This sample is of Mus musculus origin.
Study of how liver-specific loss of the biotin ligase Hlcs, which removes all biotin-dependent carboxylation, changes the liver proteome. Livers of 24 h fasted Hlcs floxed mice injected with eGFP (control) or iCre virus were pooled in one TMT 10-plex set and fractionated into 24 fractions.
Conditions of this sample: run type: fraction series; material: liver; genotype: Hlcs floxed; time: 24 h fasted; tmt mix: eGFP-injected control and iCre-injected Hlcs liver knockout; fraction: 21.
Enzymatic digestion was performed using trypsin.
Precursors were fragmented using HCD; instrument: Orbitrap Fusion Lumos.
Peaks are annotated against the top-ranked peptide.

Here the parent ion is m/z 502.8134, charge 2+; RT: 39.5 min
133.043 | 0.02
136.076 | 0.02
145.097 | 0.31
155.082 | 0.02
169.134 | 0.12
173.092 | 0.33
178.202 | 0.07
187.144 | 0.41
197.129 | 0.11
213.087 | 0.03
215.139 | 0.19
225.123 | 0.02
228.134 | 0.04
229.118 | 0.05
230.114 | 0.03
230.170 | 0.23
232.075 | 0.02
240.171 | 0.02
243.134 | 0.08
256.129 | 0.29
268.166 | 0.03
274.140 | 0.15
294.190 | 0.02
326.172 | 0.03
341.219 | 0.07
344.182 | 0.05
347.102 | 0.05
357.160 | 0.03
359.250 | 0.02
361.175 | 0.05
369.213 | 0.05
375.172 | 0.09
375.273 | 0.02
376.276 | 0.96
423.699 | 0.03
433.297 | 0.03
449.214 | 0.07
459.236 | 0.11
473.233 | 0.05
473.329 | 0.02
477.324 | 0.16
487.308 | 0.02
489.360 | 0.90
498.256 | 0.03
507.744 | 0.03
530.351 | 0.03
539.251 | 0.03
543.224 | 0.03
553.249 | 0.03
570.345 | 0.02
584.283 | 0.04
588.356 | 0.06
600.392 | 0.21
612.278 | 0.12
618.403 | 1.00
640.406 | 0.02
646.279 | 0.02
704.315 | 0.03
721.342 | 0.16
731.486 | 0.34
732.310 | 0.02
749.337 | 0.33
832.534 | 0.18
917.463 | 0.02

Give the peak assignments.
376.276 [y1 +K[TMT6plex]]; 489.360 [y2 +I]; 618.403 [y3 +E]; 731.486 [y4 +L]; 832.534 [y5 +T]; 173.092 [b2 +TA]; 274.140 [b3 +T]; 359.250 [y1-NH3]; 600.392 [y3-H2O]; 155.082 [b2-H2O]; 256.129 [b3-H2O]; 369.213 [b4-H2O]; 498.256 [b5-H2O]; 145.097 [a2]; 187.144 [int. TL-CO]; 197.129 [int. TL-H2O]; 215.139 [int. TL]; 225.123 [int. LE-H2O]; 243.134 [int. LE]; 326.172 [int. TLE-H2O]; 344.182 [int. TLE]; 230.170 [whole tag]

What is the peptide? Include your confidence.
TATLEIK[TMT6plex]
Certainty: 98%
Competing matches: none in contention

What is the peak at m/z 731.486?
The signal at m/z 731.486 corresponds to y4, namely the last 4 residues (LEIK), charge 1+.